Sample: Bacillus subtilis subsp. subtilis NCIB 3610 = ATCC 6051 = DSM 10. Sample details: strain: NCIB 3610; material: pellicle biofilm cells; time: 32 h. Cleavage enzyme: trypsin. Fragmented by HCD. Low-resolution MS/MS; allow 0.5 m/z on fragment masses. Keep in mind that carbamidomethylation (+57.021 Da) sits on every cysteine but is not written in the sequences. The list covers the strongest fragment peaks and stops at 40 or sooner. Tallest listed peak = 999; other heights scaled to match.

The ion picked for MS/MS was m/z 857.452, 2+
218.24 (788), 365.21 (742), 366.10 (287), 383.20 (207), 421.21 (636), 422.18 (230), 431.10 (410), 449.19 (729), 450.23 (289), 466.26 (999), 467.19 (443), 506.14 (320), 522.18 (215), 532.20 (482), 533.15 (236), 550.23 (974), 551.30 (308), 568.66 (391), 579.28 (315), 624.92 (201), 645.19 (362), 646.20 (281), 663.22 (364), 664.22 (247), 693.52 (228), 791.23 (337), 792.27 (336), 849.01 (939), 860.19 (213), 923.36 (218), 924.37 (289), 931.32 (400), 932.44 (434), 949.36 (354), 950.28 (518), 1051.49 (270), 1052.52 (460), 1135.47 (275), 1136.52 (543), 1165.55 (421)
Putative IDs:
1. [-17.0265]-QLSHTIQSAWITFAK (confidence 0.99)
Peak annotations:
218.24,y2
365.21,y3
466.26,y4
579.28,y5
923.36,y8
1051.49,y9
449.19,b4
550.23,b5
663.22,b6
791.23,b7
949.36,b9
1135.47,b10
431.10,b4-H2O
532.20,b5-H2O
932.44,b9-NH3
421.21,a4
522.18,a5
450.23,b4 isotope
551.30,b5 isotope